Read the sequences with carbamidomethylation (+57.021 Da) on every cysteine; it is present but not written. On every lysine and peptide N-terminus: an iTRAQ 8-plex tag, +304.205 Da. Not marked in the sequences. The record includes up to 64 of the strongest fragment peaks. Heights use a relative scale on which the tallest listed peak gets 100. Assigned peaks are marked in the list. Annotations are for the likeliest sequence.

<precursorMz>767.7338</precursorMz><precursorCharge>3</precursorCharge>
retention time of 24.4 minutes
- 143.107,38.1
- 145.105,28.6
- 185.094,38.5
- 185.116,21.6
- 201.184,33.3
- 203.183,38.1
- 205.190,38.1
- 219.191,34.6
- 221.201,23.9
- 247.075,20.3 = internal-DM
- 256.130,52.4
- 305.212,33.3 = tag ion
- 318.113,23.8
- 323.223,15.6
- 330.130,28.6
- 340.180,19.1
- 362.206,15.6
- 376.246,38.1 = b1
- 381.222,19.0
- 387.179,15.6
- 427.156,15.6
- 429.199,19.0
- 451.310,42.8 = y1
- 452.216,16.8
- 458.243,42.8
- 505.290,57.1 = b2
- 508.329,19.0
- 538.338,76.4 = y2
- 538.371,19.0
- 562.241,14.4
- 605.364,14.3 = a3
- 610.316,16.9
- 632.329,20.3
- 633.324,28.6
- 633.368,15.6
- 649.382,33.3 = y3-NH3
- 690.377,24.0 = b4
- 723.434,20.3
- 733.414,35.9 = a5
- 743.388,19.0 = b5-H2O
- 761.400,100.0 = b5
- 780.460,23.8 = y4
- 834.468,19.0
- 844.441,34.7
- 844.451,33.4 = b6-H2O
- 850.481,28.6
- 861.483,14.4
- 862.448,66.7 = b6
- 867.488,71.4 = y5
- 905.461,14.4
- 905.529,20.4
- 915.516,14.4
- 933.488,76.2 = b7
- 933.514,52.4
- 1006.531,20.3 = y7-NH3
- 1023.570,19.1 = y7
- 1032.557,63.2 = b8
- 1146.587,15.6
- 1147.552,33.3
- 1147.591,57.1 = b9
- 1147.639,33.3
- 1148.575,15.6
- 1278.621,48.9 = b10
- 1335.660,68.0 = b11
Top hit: AEQGATAVDMGVSNQSK, 99%
Elemental formula: C81[13C]14H161N27[15N]2O34S
Precursor mass error: -4.2 ppm
Intensity explained: 50%
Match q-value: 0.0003
Taxon: Felis catus
Precursor neutral mass: 2300.180 Da

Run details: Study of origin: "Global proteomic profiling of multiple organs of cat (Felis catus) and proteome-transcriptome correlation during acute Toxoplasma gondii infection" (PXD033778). Species of origin: Felis catus. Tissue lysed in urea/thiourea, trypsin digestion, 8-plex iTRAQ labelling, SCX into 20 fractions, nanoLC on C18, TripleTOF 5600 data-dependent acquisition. Conditions of this sample: time: 7 days post-infection. The sample was digested using trypsin. Instrument used: TripleTOF 5600.